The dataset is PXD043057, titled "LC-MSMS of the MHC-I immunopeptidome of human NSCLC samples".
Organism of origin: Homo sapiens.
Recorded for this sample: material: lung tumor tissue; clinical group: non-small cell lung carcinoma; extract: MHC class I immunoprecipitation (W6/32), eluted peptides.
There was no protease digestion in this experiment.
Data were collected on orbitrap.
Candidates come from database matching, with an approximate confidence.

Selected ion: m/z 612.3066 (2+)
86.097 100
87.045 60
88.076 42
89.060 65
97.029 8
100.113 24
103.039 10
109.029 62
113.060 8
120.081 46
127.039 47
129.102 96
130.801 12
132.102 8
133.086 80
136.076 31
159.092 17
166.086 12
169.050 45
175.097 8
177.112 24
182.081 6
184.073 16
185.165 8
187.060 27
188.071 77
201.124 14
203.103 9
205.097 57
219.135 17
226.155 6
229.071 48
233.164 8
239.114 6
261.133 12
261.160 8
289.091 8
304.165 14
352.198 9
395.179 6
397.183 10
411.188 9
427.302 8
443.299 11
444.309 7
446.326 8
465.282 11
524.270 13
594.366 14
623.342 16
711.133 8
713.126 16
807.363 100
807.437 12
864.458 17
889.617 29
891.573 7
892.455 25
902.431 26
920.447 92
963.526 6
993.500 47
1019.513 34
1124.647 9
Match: ATHSPPTDLVW - fairly confident
PTMs: none
Error: +0.3 ppm
Matched intensity: 31%
Bond coverage: 4 of 10
From protein: Prelamin-A/C (LMNA, P02545)
Protein's organism: Homo sapiens
Order not fixed by the main ion series: A1-S4, P5-D8
Fragment ions: L/I immonium = 86.10 | W immonium = 159.09 | y1 = 205.10 | y2 = 304.17 | b8-H2O²⁺ = 395.18 | b4 = 397.18 | internal-PPTD = 411.19 | internal-PPTDL = 524.27 | internal-PPTDLV = 623.34 | b8 = 807.36 | a9 = 892.46 | b9-H2O = 902.43 | b9 = 920.45 | b10 = 1019.51